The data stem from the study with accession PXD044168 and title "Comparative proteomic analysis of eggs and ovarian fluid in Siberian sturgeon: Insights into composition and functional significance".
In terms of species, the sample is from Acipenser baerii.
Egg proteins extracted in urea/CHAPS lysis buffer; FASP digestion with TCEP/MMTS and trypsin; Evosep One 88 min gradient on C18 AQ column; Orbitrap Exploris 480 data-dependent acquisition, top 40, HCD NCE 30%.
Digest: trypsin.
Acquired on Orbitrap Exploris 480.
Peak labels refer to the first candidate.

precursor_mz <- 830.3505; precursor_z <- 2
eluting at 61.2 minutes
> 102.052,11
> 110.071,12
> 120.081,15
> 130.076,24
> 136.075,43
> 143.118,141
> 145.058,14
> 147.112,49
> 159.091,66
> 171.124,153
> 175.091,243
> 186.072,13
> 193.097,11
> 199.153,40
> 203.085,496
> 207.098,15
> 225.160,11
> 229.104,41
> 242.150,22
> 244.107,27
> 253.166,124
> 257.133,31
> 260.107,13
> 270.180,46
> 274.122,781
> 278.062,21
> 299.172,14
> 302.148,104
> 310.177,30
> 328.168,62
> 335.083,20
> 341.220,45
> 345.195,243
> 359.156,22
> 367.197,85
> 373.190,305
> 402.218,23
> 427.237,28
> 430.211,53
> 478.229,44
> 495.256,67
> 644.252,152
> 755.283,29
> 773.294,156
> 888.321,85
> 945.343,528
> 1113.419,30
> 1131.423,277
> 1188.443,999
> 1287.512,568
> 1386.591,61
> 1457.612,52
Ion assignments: 147.11 y1, 310.18 y2, 367.20 y3, 495.26 y4, 644.25 y5, 773.29 y6, 888.32 y7, 945.34 y8, 1131.42 y9, 1188.44 y10, 1287.51 y11, 1386.59 y12, 1457.61 y13, 203.09 b2, 274.12 b3, 373.19 b4, 478.23 y4-17, 755.28 y6-18, 1113.42 y9-18, 175.09 a2, 345.20 a4, 244.11 internal GW, 270.18 internal AVV, 278.06 internal C[Methylthio]Q, 335.08 internal C[Methylthio]QG, 136.08 imm(Y), 159.09 imm(W)
Suggested sequence: AMAVVGWGDEC[Methylthio]QGYK
Probability correct: 99%
PTMs: methylthio (MMTS) blocking on C11 | Precursor error: -1.6 ppm | Share of listed intensity explained: 84%